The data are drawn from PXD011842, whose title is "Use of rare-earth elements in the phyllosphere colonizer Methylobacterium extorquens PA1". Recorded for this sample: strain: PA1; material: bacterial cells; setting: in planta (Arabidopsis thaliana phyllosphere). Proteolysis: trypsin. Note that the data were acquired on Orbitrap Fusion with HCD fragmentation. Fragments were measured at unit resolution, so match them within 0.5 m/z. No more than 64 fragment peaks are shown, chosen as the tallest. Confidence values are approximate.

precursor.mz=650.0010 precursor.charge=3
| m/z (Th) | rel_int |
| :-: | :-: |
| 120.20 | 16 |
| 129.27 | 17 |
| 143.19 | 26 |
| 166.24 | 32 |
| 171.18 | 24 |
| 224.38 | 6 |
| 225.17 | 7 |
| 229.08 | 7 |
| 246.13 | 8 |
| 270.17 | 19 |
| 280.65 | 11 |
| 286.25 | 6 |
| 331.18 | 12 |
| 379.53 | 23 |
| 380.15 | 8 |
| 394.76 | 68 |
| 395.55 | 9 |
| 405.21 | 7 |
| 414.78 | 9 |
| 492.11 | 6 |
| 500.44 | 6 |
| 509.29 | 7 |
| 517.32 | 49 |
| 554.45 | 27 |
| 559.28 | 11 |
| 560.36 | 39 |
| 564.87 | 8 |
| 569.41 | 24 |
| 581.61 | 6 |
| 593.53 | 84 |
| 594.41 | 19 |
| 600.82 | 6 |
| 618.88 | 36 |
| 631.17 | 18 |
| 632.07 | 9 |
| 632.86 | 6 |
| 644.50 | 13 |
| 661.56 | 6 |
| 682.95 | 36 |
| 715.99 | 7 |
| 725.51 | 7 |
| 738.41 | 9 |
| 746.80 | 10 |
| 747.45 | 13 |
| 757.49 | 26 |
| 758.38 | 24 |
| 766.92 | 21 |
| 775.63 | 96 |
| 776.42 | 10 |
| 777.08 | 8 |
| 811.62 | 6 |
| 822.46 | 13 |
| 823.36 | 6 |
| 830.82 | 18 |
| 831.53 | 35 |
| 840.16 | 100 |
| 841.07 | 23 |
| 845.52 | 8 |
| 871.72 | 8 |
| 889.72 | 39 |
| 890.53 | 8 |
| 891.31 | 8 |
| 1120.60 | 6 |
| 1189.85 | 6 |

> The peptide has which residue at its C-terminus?
Arginine, R.

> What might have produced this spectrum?
1. GLVEGQKVSFDVENDRR (99%)

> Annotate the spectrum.
y2 +RR at 331.18, y2 2+ at 166.24, y4 +ND at 560.36, y4 2+ at 280.65, y6 2+ +VE at 394.76, y9 2+ +SFD at 569.41, y9 3+ at 380.15, y10 2+ +V at 618.88, y11 2+ +K at 682.95, y12 2+ +Q at 746.80, y13 2+ +G at 775.63, y14 2+ +E at 840.16, y15 2+ +V at 889.72, y15 3+ at 593.53, b2 +GL at 171.18, b3 +V at 270.17, b8 at 811.62, y9-NH3 at 1120.60, a2 at 143.19, imm F at 120.20

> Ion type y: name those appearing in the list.
y2, y4, y6, y9, y10, y11, y12, y13, y14 and y15.

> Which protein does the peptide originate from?
Cold-shock DNA-binding domain protein (Mchl_4315, B7L2P7), residues 41 to 57.

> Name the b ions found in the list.
b2, b3 and b8.